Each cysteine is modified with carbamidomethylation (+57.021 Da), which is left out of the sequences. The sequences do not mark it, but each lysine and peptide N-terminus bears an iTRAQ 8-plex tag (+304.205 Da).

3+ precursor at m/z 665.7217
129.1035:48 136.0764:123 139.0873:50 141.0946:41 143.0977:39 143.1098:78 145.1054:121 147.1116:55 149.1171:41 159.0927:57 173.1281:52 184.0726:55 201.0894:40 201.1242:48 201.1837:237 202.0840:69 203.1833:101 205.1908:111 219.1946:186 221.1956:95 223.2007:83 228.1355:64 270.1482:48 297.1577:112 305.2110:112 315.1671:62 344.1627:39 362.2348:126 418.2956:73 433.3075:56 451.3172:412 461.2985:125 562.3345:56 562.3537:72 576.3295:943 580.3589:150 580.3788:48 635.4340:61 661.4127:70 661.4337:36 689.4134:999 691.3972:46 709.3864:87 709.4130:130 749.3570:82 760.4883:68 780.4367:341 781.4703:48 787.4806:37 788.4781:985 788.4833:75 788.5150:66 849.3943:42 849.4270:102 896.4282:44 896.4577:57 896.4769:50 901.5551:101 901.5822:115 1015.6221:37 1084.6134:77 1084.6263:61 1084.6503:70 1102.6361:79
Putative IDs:
1) GVDLVLNSLAEEK 0.99
Chemical formula: C74[13C]14H151N21[15N]2O28
Monoisotopic mass: 1994.1509 Da
Backbone bonds with an ion: 12 of 12
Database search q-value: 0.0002
Source protein: Fatty acid synthase (FASN, A0ABI7YDG3)
Location: 1895-1907
Observed mass: 1994.143 Da
Order not shown by the fragments: none
Fragment assignments: y1 +K (451.3172); y2 +E (580.3589); y3 +E (709.4130); y4 +A (780.4367); b1 +G (362.2348); b2 +V (461.2985); b3 +D (576.3295); b4 +L (689.4134); b5 +V (788.4833); b6 +L (901.5551); b7 +N (1015.6221); b8 +S (1102.6361); y2-H2O (562.3537); y3-H2O (691.3972); b8-H2O (1084.6263); a2 (433.3075); a5 (760.4883); int. SL-CO (173.1281); int. NS-H2O (184.0726); int. SL (201.1242); int. NS (202.0840); int. LN (228.1355); int. LNS-H2O (297.1577); int. LNS (315.1671); cleaved tag (305.2110)

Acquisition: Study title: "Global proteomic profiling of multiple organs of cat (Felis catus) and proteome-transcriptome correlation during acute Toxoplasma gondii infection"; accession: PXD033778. The sample material stems from Felis catus. The sample: time: 7 days post-infection. The proteins had been digested by trypsin. The spectra were recorded on TripleTOF 5600.